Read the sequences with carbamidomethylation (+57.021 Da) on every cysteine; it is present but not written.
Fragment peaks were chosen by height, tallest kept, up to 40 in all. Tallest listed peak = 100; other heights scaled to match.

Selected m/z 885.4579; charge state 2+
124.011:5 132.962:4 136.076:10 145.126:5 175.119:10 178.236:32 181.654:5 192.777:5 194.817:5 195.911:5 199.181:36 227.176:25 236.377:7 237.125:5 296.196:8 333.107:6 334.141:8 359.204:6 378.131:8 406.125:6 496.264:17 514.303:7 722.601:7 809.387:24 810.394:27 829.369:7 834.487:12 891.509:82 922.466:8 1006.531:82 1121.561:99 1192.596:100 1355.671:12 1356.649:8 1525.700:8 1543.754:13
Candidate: ILSTYADS(+27.99)GAINYVVR
Conf.: fairly confident, 90%
Formula: C79H124N20O26
Monoisotopic mass: 1768.8996 Da
Bonds covered: 8 of 15
Precursor neutral mass: 1768.901 Da
Assigned peaks:
136.076 immonium Y
175.119 y1
199.181 a2
227.176 b2
296.196 b3-18
834.487 y7
891.509 y8
1006.531 y9
1121.561 y10
1192.596 y11
1355.671 y12
1543.754 y14

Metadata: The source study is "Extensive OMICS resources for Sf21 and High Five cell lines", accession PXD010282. The study's record names Spodoptera frugiperda and Trichoplusia ni. Peptides were generated by digestion with trypsin. The software merged each recognised isotope cluster into one peak at charge 1.